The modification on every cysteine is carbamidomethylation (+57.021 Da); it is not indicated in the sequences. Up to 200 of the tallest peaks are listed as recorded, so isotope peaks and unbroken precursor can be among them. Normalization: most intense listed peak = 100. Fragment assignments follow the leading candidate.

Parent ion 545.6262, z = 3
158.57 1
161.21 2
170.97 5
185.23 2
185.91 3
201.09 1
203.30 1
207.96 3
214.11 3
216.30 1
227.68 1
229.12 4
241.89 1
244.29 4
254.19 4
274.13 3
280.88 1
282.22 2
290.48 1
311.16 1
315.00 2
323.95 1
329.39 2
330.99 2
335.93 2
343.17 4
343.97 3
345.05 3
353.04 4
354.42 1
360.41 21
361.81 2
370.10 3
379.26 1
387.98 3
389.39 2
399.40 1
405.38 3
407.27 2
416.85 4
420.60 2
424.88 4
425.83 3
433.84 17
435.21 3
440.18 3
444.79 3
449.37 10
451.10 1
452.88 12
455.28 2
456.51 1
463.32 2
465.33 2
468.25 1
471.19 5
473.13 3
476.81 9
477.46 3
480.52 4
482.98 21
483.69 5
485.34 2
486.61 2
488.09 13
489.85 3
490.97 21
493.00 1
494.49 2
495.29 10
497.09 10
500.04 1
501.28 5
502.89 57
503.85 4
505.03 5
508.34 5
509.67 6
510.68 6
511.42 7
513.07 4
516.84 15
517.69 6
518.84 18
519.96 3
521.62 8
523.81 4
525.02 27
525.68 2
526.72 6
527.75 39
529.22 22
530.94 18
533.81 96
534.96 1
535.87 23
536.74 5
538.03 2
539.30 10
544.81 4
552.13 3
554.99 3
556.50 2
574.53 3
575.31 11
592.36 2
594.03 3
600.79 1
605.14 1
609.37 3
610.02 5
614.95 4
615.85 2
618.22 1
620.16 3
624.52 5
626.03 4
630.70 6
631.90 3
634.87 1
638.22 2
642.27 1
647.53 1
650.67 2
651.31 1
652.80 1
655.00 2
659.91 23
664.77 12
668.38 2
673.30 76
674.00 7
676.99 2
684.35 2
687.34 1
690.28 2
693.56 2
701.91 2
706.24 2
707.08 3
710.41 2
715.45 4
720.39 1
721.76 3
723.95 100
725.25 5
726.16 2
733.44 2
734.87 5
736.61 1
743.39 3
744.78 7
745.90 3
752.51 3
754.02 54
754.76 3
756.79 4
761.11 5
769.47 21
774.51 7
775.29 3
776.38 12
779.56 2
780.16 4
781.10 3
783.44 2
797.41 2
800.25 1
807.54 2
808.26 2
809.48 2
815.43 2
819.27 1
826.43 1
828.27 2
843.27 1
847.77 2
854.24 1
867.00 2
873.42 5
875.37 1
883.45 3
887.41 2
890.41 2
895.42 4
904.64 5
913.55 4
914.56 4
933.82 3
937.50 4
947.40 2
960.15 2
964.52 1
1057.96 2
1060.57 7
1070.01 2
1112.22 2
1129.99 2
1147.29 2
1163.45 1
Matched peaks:
- 360.41: y3
- 433.84: y8^2
- 449.37: y12^3
- 482.98: y13^3
- 488.09: y4
- 497.09: b14^3
- 516.84: y14^3
- 530.94: b10^2
- 575.31: y5
- 664.77: y12-18^2 or y12-17^2
- 673.30: y12^2
- 723.95: y13^2
- 769.47: b7
- 913.55: b9
- 1060.57: b10
Top hit: STTPRPEGSFSKGRK, 99%
Modifications: none; Molecular formula: C69H115N23O23; Calculated monoisotopic mass: 1633.8536 Da; Intensity explained: 28%; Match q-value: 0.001; Organism: Trichococcus patagoniensis

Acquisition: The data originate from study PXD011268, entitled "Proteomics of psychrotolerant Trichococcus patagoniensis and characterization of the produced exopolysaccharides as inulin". Organism of origin: Trichococcus patagoniensis. The sample: strain: DSM 18806T; material: cells; treatment: growth at 0 °C; extract: French press lysate, in-gel tryptic digest; fraction: gel slice d. The protein sample was treated with trypsin for digestion. The instrument in this experiment was LTQ Orbitrap; ions were fragmented by CID. Fragments were measured at unit resolution, so match them within 0.5 m/z.